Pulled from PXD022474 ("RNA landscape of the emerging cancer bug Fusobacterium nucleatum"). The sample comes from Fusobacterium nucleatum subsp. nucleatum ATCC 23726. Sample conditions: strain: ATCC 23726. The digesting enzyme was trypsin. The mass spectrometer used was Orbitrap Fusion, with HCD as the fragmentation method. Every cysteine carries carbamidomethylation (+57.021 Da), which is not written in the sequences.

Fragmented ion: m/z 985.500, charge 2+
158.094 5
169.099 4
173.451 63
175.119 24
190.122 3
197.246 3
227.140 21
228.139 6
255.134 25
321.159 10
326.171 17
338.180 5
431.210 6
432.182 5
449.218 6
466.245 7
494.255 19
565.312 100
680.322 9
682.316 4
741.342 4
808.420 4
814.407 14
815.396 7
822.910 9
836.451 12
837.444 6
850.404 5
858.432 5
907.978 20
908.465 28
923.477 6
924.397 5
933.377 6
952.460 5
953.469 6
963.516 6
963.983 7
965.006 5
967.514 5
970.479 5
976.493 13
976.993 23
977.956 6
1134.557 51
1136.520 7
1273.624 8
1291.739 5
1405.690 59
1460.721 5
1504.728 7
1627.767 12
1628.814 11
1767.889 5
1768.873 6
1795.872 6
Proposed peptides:
- (+26)-EVAPAWRPNGSVDVQYR: 85%
PTMs: an acetaldehyde adduct on the N-terminus; Explained intensity: 66%; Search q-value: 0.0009; Source protein: Major outer membrane protein (HMPREF0397_1003, D5RCR8); Protein positions: 49-65; Species: Fusobacterium nucleatum; Residues whose order the peaks leave open: P4-A5, W6-R7, P8-D13
Peak labels: y1-NH3 at 158.09; internal AP at 169.10; y1 at 175.12; a2 at 227.14; b2 at 255.13; y2-NH3 at 321.16; b3 at 326.17; y2 at 338.18; y3-NH3 at 449.22; y3 at 466.25; b5 at 494.26; y4 at 565.31; y14-NH3²⁺ at 814.41; y14²⁺ at 822.91; b7 at 836.45; y15²⁺ at 858.43; y16²⁺ at 907.98; prec-H2O²⁺ at 976.49; prec-NH3²⁺ at 976.99; y10 at 1134.56; b12-NH3 at 1273.62; b13 at 1405.69; b14 at 1504.73; y14-NH3 at 1627.77; a16 at 1767.89; b16 at 1795.87